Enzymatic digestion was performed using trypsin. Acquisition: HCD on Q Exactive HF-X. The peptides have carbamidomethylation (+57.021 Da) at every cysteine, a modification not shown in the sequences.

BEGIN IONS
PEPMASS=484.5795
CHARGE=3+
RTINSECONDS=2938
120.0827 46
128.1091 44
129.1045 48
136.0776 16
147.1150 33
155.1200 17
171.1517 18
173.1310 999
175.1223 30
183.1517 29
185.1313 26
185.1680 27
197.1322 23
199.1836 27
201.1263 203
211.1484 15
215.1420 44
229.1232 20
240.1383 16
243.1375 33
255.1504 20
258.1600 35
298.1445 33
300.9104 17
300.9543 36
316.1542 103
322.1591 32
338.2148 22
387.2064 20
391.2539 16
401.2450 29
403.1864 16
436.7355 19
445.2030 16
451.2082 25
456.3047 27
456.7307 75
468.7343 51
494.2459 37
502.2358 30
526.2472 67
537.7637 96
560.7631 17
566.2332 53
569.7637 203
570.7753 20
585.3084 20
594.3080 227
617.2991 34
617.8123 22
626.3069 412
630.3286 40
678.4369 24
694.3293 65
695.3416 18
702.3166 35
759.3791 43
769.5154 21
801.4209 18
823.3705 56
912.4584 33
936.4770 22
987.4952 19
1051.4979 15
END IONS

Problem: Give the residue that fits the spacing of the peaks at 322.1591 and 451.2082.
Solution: Difference 129.0491, in line with glutamate (E) (residue mass 129.0426).

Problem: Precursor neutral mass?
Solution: It is 1450.717 Da, since (m/z − 1.00728) × 3 gives that value.

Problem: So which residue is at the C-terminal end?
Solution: The residue is arginine (R).

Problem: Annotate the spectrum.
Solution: 175.1223 is y1 +R, 322.1591 is y2 +M(ox), 451.2082 is y3 +E, 566.2332 is y4 +D, 694.3293 is y5 +K, 823.3705 is y6 +E, 468.7343 is y7^2 +L, 526.2472 is y8^2 +D, 569.7637 is y9^2 +S, 626.3069 is y10^2 +L, 201.1263 is b2 +SI, 401.2450 is b4 +LS, 258.1600 is y2-CH4SO, 387.2064 is y3-CH4SO, 502.2358 is y4-CH4SO, 630.3286 is y5-CH4SO, 759.3791 is y6-CH4SO, 403.1864 is y6-H2O^2, 436.7355 is y7-CH4SO^2, 987.4952 is y8-CH4SO, 494.2459 is y8-CH4SO^2, 537.7637 is y9-CH4SO^2, 560.7631 is y9-H2O^2, 594.3080 is y10-CH4SO^2, 617.2991 is y10-H2O^2, 173.1310 is a2, 215.1420 is int LE-CO, 229.1232 is int DL, 243.1375 is int LE, 298.1445 is int LSD-H2O, 316.1542 is int LSD, 445.2030 is int SDLE

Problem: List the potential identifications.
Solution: SILSDLEKDEM(ox)R
Reliability: secure, 99%

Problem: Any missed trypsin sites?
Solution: 1 (after K8).

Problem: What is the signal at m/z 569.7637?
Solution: For m/z 569.7637, the assignment is y9^2: the last 9 residues (SDLEKDEMR), charge 2+.

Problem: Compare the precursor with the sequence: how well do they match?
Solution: Compared with the calculated m/z (484.5731), the error amounts to +13.3 ppm.